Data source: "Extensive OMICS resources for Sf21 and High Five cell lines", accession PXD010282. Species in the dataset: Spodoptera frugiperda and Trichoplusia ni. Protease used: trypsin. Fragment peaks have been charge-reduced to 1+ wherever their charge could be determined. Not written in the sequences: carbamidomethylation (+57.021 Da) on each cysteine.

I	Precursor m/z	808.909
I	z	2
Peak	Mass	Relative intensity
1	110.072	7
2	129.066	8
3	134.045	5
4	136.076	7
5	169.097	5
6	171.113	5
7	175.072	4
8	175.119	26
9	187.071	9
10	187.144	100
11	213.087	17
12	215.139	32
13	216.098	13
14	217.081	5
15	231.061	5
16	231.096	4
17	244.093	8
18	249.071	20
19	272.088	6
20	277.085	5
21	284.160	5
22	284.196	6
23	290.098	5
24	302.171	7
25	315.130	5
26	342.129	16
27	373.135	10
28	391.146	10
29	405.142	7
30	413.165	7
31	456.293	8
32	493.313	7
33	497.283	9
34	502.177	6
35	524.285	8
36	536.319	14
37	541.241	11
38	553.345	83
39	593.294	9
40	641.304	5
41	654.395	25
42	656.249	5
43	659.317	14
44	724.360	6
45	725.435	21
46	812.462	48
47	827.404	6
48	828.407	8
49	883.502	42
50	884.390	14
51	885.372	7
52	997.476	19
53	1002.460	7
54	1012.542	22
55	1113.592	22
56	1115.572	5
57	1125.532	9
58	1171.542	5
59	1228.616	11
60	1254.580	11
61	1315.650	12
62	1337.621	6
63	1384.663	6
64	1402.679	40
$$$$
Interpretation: TISSDTEASATPPALR (very strong, 99%)
Elemental formula: C67H113N19O27
Intensity explained: 64%
Backbone bonds with an ion: 12 of 15
From protein: Active breakpoint cluster region-related protein isoform X1 (LOC118269121, A0A9R0DVN2)
Protein positions: 463-478
Organism: Spodoptera frugiperda
Neutral mass: 1615.803 Da
Order taken from the database: T1-I2, P13-L15
Identified fragments: 175.119: y1, 456.293: y4, 553.345: y5, 654.395: y6, 725.435: y7, 812.462: y8, 883.502: y9, 1012.542: y10, 1113.592: y11, 1228.616: y12, 1315.650: y13, 1402.679: y14, 215.139: b2, 302.171: b3, 536.319: y5-NH3, 1384.663: y14-H2O, 284.160: b3-H2O, 187.144: a2, 169.097: PA internal, 175.072: SS internal, 213.087: TE-H2O internal, 217.081: DT internal, 231.096: TE internal, 272.088: SSD-H2O internal, 290.098: SSD internal, 391.146: SSDT internal